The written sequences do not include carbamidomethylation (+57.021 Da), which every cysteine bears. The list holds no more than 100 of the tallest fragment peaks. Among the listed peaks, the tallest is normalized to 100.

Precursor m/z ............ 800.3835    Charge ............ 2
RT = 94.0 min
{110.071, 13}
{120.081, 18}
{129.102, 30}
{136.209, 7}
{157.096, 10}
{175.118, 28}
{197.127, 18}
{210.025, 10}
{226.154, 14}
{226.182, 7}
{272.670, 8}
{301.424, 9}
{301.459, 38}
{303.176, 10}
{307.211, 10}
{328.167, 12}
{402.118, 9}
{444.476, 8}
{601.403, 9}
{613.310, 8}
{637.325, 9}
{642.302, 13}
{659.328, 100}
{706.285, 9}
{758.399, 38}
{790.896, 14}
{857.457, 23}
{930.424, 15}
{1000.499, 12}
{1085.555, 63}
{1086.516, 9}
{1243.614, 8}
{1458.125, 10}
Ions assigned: 175.118 = y1 +R, 659.328 = y5, 758.399 = y6 +V, 857.457 = y7 +V, 1085.555 = y9 +PM, 157.096 = b2 +GV, 642.302 = y5-NH3, 129.102 = a2, 197.127 = internal VP, 328.167 = internal PMV
Peptide matches:
1. GVEDNPMVVPLCNR [good, 90%]
Modifications: only the fixed ones
Elemental formula: C66H110N20O22S2
Intensity explained: 56%
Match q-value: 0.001
Observed mass: 1598.752 Da

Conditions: Organism of origin: Sus scrofa domesticus. Proteolytic enzyme: trypsin. Acquired on Q Exactive HF with HCD.